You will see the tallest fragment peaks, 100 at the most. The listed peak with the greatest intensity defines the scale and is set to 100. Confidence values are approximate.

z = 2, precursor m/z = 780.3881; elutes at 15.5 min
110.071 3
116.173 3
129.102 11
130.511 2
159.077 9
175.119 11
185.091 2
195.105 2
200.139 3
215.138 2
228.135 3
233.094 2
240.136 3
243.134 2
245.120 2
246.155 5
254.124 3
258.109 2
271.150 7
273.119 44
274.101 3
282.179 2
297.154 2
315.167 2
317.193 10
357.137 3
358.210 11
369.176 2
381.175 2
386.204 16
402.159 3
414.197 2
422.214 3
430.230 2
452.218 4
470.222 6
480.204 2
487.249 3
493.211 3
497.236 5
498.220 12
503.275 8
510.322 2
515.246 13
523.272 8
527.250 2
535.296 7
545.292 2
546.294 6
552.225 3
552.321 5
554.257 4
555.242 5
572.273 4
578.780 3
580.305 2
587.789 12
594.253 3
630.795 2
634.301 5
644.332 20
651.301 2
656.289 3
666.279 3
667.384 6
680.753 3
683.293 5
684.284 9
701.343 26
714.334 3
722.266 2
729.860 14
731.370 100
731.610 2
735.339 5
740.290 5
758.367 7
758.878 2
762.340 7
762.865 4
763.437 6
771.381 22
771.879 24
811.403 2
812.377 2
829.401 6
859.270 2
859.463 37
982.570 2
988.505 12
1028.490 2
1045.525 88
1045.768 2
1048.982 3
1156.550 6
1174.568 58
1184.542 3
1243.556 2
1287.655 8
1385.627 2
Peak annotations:
y(6): 731.370
y(9): 1045.525
y(10): 1174.568
b(3): 273.119
y(7): 859.463
y(12)^2: 701.343
p-NH3^2: 771.879
p-H2O^2: 771.381
y(11)^2: 644.332
b(4): 386.204
y(13)^2: 729.860
b(5): 515.246
b(5)-NH3: 498.220
y(10)^2: 587.789
y(8): 988.505
y(1): 175.119
a(4): 358.210
y(3): 317.193
b(2): 159.077
b(7)-NH3: 684.284
y(4): 503.275
y(11): 1287.655
y(9)^2: 523.272
y(10)-H2O: 1156.550
b(8): 829.401
y(2): 246.155
b(6)-NH3: 555.242
b(5)-H2O: 497.236
y(5): 634.301
b(7)-H2O: 683.293
b(6)-H2O: 554.257
b(6): 572.273
y(6)-NH3: 714.334
a(5): 487.249
y(10)-H2O^2: 578.780
int. NL: 228.135
int. NL-CO: 200.139
b(4)-NH3: 369.176
b(11): 1243.556
y(9)-NH3: 1028.490
int. GNLE: 414.197
b(13): 1385.627
b(8)-NH3: 812.377
int. LE-CO: 215.138
a(3): 245.120
int. LE: 243.134
b(8)-H2O: 811.403
int. GEK-H2O: 297.154
int. GEK: 315.167
y(7)^2: 430.230
Candidates: {"TGNLEGEKPMWAAR": 0.99}
PTMs: none
Formula: C67H106N20O21S
Monoisotopic mass: 1558.7562 Da
Precursor error: +3.5 ppm
Matched intensity: 79%
Order taken from the database: none

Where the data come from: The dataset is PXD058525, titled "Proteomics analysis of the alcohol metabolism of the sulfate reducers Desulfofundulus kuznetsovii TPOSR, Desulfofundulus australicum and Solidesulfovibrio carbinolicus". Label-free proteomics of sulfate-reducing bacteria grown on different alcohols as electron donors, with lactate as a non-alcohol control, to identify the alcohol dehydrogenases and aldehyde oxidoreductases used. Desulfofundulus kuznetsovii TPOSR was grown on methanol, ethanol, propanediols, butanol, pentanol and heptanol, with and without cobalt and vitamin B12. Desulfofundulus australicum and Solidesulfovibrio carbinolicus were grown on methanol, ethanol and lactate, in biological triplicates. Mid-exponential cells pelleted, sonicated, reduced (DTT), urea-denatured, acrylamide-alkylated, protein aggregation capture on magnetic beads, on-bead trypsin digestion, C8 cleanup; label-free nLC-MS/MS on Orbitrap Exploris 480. Enzymatic digestion was performed using trypsin. Which instrument and fragmentation? Orbitrap Exploris 480 and HCD.